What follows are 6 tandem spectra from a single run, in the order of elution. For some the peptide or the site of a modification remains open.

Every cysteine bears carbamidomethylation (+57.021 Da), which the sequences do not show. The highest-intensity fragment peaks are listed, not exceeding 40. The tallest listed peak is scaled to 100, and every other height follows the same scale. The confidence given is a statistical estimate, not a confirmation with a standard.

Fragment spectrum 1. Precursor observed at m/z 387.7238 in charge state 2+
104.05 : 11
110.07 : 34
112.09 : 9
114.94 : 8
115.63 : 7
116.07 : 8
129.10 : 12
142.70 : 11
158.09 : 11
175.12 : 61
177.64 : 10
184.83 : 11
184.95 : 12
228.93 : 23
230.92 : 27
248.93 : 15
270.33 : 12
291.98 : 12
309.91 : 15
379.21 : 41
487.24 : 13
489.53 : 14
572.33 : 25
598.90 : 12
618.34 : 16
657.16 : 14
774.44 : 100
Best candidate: unknown

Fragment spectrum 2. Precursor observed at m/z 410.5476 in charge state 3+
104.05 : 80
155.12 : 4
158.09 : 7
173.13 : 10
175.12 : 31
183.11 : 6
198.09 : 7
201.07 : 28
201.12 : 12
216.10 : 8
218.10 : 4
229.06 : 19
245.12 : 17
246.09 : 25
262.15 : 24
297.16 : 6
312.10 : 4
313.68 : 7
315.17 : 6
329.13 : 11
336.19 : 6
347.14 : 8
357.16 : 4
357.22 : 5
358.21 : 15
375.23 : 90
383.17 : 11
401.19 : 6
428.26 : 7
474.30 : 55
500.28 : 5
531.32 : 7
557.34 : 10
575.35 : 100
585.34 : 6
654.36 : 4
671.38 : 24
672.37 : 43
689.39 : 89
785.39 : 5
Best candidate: none found

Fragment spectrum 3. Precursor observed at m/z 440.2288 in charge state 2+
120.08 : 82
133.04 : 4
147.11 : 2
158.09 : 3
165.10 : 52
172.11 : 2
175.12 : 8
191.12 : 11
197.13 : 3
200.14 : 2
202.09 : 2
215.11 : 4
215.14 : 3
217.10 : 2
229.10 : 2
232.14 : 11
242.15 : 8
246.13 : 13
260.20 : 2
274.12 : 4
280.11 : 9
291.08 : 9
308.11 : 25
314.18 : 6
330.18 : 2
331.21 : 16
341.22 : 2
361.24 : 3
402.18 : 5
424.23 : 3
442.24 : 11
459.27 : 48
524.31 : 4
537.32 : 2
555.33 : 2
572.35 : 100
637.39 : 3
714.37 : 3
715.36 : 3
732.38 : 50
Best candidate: no confident match

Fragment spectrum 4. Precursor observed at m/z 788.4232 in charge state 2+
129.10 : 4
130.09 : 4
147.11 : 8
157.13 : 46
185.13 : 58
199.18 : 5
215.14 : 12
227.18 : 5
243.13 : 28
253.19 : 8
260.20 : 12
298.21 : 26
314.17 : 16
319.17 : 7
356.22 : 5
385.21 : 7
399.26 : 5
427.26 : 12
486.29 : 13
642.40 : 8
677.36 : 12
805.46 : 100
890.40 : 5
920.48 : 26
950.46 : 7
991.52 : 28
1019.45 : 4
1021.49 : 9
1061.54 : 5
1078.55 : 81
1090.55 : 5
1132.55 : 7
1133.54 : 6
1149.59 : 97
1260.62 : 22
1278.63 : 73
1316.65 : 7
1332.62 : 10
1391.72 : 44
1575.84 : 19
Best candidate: LAIEGTIIM[+15.9949]SENLR - likely, 75%; else none of these - unlikely, 25%
Interpreted peaks:
y8: 991.52
y10: 1149.59
y11: 1278.63
y12: 1391.72
b2: 185.13
b3: 298.21
b4: 427.26
y10-NH3: 1132.55
y11-H2O: 1260.62
a2: 157.13
a4: 399.26
p: 1575.84
int II-CO: 199.18
int TI: 215.14
int II: 227.18
int IE: 243.13
int AIE: 314.17

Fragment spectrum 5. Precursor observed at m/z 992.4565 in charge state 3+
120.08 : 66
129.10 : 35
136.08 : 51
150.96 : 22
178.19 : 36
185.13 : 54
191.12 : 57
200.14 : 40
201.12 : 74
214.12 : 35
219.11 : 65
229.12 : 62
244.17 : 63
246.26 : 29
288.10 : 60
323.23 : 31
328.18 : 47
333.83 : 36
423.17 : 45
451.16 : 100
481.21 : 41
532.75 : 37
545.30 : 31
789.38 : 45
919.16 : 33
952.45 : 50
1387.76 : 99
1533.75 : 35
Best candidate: no confident match

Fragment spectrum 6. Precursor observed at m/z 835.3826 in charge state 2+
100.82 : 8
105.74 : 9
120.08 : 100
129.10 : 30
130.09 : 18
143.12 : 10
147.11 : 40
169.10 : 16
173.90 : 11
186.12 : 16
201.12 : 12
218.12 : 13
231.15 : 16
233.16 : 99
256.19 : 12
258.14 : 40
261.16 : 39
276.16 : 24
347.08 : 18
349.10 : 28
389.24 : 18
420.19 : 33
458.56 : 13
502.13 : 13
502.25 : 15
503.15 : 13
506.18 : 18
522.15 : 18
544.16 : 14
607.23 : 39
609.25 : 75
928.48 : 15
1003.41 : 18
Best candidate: none found

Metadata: Proteolytic enzyme: trypsin. Data were collected on Orbitrap Fusion Lumos.